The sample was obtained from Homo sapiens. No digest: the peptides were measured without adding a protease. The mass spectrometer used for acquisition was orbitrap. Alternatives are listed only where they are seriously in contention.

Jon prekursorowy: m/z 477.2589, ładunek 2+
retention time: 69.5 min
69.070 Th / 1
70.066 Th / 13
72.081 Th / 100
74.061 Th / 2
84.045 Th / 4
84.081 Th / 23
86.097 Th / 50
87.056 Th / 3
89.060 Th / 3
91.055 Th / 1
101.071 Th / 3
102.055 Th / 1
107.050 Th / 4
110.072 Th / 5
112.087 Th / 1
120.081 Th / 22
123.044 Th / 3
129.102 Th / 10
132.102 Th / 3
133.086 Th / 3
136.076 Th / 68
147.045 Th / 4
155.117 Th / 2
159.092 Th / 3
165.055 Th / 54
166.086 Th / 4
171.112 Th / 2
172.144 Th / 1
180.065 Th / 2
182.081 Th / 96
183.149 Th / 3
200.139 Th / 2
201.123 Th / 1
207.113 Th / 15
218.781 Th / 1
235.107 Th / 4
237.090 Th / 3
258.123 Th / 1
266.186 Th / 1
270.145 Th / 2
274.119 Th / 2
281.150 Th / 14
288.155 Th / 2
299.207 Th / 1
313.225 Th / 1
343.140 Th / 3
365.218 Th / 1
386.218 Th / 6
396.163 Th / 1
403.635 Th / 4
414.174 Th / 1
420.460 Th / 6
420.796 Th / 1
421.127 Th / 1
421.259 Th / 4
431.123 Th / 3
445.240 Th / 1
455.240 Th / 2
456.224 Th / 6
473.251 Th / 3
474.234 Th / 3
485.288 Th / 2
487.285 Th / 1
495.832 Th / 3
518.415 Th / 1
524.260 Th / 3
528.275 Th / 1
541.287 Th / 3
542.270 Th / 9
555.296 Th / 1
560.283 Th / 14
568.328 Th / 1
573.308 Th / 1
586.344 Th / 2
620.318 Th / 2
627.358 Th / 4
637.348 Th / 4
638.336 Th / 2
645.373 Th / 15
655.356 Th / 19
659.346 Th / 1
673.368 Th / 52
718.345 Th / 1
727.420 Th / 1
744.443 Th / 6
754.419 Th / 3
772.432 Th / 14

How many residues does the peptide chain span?
8 amino acid residues.

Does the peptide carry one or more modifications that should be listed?
No modification to report.

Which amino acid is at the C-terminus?
Residue: tyrosine (Y).

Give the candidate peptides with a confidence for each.
1. KAWSSIVY - 99%

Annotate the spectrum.
- 72.081: imm. V
- 84.081: imm. K-NH3
- 86.097: imm. L/I
- 136.076: imm. Y
- 159.092: imm. W
- 172.144: a2
- 182.081: y1
- 200.139: b2
- 201.123: int. SI
- 258.123: int. AW
- 270.145: int. SSI-H2O
- 274.119: int. WS
- 281.150: y2
- 288.155: int. SSI
- 386.218: b3
- 455.240: b4-H2O
- 456.224: b4-NH3
- 473.251: b4
- 474.234: int. WSSI
- 542.270: b5-H2O
- 560.283: b5
- 645.373: a6
- 655.356: b6-H2O
- 673.368: b6
- 744.443: a7
- 754.419: b7-H2O
- 772.432: b7

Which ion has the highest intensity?
m/z 72.081 = imm. V; the immonium ion of valine.